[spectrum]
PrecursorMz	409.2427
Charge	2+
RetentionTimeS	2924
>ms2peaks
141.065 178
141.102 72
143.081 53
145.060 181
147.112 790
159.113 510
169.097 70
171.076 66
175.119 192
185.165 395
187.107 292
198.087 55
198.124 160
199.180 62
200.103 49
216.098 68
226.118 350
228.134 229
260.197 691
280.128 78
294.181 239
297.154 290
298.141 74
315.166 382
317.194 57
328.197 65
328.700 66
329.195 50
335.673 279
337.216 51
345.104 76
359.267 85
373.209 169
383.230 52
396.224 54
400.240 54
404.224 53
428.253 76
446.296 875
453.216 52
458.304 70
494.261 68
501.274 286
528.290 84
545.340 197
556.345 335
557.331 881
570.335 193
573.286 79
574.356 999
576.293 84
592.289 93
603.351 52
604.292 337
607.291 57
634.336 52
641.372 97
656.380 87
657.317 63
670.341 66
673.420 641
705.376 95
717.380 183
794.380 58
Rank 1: GSVQSVIK
Confidence: very high, 99%
Chemical formula: C35H64N10O12 | Calculated monoisotopic mass: 816.4705 Da | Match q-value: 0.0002 | Observed mass: 816.471 Da
Peak identities: 574.356 -> y(5) | 557.331 -> y(5)-NH3 | 446.296 -> y(4) | 147.112 -> y(1) | 260.197 -> y(2) | 673.420 -> y(6) | 159.113 -> int. SV-CO | 315.166 -> int. SVQ | 226.118 -> b(3)-H2O | 556.345 -> y(5)-H2O | 187.107 -> int. SV | 297.154 -> int. SVQ-H2O | 228.134 -> int. VQ | 145.060 -> b(2) | 359.267 -> y(3) | 428.253 -> int. QSVI | 169.097 -> int. SV-H2O | 216.098 -> int. QS | 328.700 -> y(6)-NH3++ | 198.087 -> int. QS-H2O | 400.240 -> precursor-H2O++ | 337.216 -> y(6)++

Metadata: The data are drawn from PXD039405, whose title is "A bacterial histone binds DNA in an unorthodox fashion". Sample conditions: organism: Bdellovibrio bacteriovorus; material: cells; extract: whole cell extract; method: Q Exactive, HCD, 120 min gradient. The digest was prepared with trypsin. Fragmentation type: HCD.